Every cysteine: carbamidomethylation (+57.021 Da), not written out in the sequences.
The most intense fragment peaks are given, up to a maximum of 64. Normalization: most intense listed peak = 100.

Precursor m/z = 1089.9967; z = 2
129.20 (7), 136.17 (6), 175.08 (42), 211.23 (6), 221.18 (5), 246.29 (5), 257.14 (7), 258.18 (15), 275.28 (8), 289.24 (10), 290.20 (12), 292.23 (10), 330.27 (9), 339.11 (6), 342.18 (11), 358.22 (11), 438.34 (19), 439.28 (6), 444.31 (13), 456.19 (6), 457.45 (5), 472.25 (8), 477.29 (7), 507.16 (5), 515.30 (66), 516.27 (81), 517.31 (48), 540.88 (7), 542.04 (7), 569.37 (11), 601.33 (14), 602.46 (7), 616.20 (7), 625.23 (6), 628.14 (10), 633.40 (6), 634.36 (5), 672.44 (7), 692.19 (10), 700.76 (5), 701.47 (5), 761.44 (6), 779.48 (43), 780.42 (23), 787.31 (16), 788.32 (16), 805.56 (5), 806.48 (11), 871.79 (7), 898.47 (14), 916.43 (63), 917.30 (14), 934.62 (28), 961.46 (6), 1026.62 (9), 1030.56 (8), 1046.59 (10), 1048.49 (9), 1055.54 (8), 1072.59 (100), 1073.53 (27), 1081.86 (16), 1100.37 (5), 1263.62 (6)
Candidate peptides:
#1 (+26)-HGHNEADEPSATQPLMYQK, probability 70%
#2 another sequence or form, probability 30%
Annotation: 129.20 y1-H2O, 221.18 b2, 257.14 y2-H2O, 258.18 y2-NH3, 275.28 y2, 330.27 a3, 358.22 b3, 438.34 y3, 439.28 y3 isotope, 444.31 a4, 472.25 b4, 569.37 y4, 601.33 b5, 602.46 b5 isotope, 672.44 b6, 761.44 y6-H2O, 779.48 y6, 780.42 y6 isotope, 787.31 b7, 898.47 b8-H2O, 916.43 b8, 917.30 b8 isotope, 1081.86 precursor-NH3 2+, 1100.37 b10, 1263.62 y11

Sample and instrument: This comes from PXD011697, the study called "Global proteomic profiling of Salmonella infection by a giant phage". Recorded for this sample: organism: Salmonella enterica serovar Typhimurium; material: cells; medium: M9CA medium with glucose. Enzyme: trypsin. Mass spectrometer: Orbitrap Fusion Lumos. Expect fragment mass errors of up to 0.5 m/z.